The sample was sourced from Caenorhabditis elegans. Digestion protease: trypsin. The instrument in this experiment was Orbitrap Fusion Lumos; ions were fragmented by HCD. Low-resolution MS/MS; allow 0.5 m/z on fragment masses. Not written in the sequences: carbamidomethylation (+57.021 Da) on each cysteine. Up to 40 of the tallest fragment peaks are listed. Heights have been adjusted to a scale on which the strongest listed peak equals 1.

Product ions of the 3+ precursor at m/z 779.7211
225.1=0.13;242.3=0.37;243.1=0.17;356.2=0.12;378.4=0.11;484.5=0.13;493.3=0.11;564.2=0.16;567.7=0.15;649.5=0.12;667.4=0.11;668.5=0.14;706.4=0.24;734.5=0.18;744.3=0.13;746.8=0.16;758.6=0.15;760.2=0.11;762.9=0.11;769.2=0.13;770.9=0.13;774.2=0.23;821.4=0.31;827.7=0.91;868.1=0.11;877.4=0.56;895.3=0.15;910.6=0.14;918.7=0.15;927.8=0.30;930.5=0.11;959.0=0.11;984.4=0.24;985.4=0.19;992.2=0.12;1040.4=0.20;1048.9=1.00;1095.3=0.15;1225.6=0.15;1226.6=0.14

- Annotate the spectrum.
  225.1 → b2-NH3
242.3 → b2
356.2 → b3
493.3 → y4
564.2 → y5
667.4 → b6-NH3
668.5 → b13-H2O²⁺ or y12-H2O²⁺
821.4 → y8
827.7 → y16²⁺
868.1 → y17-H2O²⁺
877.4 → y17²⁺
927.8 → y18²⁺
984.4 → y9
985.4 → y9 iso1
1048.9 → y20²⁺
1225.6 → y11 or b12

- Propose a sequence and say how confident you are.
  * LQNQTVGADGKLQYSGIADCAK, 0.99

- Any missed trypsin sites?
  1 (after K11).

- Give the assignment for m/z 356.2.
  The ion b3 gives the peak at m/z 356.2; it corresponds to the first 3 residues (LQN), charge 1+.

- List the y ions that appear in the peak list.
  y4, y5, y8, y9, y16, y17, y18 and y20.